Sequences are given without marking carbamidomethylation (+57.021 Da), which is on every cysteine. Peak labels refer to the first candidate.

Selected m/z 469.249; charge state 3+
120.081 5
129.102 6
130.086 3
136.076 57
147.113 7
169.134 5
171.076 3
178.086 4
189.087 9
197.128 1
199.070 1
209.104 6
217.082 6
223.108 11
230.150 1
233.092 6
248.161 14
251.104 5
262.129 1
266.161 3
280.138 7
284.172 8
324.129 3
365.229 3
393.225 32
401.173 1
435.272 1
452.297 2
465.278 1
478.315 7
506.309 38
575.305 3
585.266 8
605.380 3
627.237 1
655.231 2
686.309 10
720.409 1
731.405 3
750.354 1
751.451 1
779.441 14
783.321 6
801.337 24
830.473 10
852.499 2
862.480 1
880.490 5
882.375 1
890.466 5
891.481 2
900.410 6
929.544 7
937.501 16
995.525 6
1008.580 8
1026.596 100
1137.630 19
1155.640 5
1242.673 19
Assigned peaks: y1-H2O (129.102); y1-NH3 (130.086); imm Y (136.076); y1 (147.113); int. PV-CO (169.134); int. SE-CO (189.087); int. PV (197.128); int. SE-H2O (199.070); int. SE (217.082); a2 (223.108); y2-H2O (230.150); b2-H2O (233.092); y2 (248.161); b2 (251.104); int. PVVR (452.297); y8++ (465.278); y5 (575.305); y6 (731.405); y7 (830.473); y8 (929.544); y9-H2O (1008.580); y9 (1026.596); y10-H2O (1137.630); y10 (1155.640); y11 (1242.673)
Top candidate: YSEPVVRPTETK - secure
Molecular formula: C62H100N16O21
Explained intensity: 56%
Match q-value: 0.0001
Protein: Tripeptidyl-peptidase 2 (LOC113501996, A0A7E5WG84)
Protein positions: 880-891
Taxon: Trichoplusia ni
Measured neutral mass: 1404.725 Da
Order not shown by the fragments: P8-E10

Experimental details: The study's record names Spodoptera frugiperda and Trichoplusia ni. Experimental condition: strain: High Five; material: cells; extract: tryptic peptides, high pH reversed-phase prefractionated; method: MaxQuant Andromeda peak list, HCD FTMS. Proteins were digested with trypsin. Processing: isotope clusters collapsed and converted to charge 1; other peaks left as measured.